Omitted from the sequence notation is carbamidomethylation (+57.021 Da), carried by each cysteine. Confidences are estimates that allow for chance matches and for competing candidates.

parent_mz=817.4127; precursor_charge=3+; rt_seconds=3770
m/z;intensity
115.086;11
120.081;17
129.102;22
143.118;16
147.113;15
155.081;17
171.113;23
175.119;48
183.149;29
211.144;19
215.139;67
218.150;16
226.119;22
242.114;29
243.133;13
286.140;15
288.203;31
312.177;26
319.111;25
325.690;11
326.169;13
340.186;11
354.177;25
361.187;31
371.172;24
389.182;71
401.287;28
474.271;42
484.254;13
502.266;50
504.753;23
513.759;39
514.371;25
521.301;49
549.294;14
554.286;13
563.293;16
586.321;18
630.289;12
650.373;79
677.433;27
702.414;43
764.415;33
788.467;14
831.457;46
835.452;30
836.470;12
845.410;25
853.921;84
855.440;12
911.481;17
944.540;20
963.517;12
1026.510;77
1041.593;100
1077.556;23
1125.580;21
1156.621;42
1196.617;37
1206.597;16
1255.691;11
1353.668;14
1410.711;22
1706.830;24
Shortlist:
* EIPGSFIPQQFENQANPQIHR: very strong, 99%
PTMs: none | Calculated mass: 2449.2139 Da | Mass error: +1.0 ppm | Cleavages seen: 12 of 20 | Protein's organism: Dehalobacter restrictus | Precursor neutral mass: 2449.216 Da | Order not fixed by the main ion series: E1-I2, G4-I7, P8-Q10, P17-I19
Labelled peaks: 853.921 = y14++ | 650.373 = y5+ | 389.182 = int PGSF | 215.139 = a2+ | 502.266 = int PGSFI | 175.119 = y1+ | 764.415 = y6+ | 835.452 = y7+ | 242.114 = int PGS | 312.177 = y2+ | 845.410 = y14-NH3++ | 354.177 = int PQQ | 1706.830 = y14+ | 1077.556 = y9+ | 120.081 = Imm-F | 1206.597 = y10+ | 1353.668 = y11+ | 243.133 = b2+ | 963.517 = y8+ | 630.289 = int PQQFE | 325.690 = y5++ | 340.186 = b3+
Probable second peptide in the scan: LGTGEKPEVDVAVDPLEGTNLVAK [z=3] - 147.113 = y1+ | 171.113 = b2+ | 218.150 = y2+ | 586.321 = b6+ | 702.414 = y7+ | 831.457 = y8+ | 911.481 = b9+ | 944.540 = y9+ | 1026.510 = b10+ | 1041.593 = y10+ | 1125.580 = b11+ | 1156.621 = y11+ | 1196.617 = b12+ | 1255.691 = y12+ | 1410.711 = b14+

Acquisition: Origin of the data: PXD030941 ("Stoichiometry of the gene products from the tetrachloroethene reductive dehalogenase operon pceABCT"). This sample is of Dehalobacter restrictus origin. Proteolytic enzyme: trypsin. Recorded with HCD fragmentation (instrument: Orbitrap Exploris 480).